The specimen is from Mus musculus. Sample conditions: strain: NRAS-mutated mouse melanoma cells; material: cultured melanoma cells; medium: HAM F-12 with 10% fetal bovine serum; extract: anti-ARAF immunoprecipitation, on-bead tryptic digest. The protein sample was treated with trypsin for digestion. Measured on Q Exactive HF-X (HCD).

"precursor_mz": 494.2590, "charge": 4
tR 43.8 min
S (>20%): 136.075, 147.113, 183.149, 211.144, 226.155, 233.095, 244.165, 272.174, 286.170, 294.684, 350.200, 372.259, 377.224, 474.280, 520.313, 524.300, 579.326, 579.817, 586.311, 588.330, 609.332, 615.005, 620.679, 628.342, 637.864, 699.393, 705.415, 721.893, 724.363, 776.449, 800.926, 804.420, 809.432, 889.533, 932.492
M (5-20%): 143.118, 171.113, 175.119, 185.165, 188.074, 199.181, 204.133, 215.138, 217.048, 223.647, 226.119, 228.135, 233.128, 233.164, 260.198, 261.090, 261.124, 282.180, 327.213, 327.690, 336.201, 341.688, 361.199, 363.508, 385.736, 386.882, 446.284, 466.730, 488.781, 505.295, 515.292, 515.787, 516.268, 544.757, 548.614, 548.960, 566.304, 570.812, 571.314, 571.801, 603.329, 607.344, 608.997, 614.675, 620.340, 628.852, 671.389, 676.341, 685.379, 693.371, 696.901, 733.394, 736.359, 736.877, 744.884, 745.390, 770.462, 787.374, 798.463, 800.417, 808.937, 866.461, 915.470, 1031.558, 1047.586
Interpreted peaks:
136.08 → imm(Y)
147.11 → y1
233.10 → a2
260.20 → y2
261.09 → b2
520.31 → y4
607.34 → y5
721.89 → y13++
724.36 → b7-H2O
800.93 → y15++
Sequence: MELGTPLRHSGSTSPYLK
Certainty: 90%
Next best: none
PTMs: none
Theoretical neutral mass: 1973.0040 Da
Error: +1.4 ppm
Explained intensity: 11%
Bonds covered: 7 of 17
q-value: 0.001
Likely co-fragmented peptide: LGRFPQVQAFVRSDKPK, 4+, precursor 494.03. Ions: b2 171.11, y2 244.17, b3 327.21, y3 372.26, b4 474.28, b6 699.39, b7 798.46